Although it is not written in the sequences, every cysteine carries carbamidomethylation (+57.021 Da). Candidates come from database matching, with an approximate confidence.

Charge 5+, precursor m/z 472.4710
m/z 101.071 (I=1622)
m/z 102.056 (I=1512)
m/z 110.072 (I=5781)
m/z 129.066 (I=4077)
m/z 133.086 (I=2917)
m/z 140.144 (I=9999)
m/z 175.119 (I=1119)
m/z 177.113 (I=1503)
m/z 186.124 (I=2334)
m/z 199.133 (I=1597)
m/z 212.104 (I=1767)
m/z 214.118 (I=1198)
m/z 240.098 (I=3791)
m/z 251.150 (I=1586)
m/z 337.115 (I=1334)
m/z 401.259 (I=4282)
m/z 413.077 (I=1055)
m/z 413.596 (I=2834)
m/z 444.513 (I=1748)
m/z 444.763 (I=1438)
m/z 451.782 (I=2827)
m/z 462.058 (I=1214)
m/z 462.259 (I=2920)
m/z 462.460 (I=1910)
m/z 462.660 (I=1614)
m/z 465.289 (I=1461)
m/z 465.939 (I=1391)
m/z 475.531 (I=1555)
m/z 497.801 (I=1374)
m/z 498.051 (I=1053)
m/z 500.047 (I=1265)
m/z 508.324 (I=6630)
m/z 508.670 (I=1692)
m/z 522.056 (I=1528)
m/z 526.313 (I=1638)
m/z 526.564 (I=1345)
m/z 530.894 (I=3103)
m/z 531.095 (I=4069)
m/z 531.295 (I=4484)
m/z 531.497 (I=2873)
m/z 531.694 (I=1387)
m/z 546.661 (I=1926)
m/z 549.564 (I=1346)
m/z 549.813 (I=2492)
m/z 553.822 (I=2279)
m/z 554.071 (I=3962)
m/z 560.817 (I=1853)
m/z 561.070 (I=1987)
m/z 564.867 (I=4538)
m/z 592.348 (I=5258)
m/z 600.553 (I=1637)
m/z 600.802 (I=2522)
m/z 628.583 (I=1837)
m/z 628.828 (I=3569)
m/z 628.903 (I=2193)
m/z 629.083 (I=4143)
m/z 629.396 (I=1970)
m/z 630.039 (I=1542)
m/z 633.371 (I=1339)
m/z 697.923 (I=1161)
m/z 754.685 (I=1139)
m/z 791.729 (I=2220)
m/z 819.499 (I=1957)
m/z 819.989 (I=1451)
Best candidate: EQNVLHMLHQILTPFLLRR
Estimated confidence: confident, 99%
Modified residues: none | Chemical formula: C107H176N32O26S | Theoretical neutral mass: 2357.3154 Da | Bonds covered: 10 of 18 | Protein's organism: Homo sapiens | Neutral mass: 2357.319 Da | Residues the ladder does not order: E1-V4, M7-L8, P14-R18
Peak identities:
101.071 imm. Q
102.056 a(1)+
110.072 imm. H
175.119 y(1)+
240.098 b(2)-H2O+
401.259 y(6)++
451.782 y(7)++
465.289 y(11)+++
508.324 y(8)++
546.661 y(13)+++
564.867 y(9)++
592.348 y(14)+++
628.903 y(10)++
630.039 y(15)+++
819.499 y(13)++

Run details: Species sampled: Homo sapiens. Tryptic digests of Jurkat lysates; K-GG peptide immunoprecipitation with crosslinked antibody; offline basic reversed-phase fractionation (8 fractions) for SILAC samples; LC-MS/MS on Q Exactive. Experimental condition: extract: K-GG peptide immunoprecipitation; treatment: none. Enzyme: trypsin. Fragmentation used: HCD.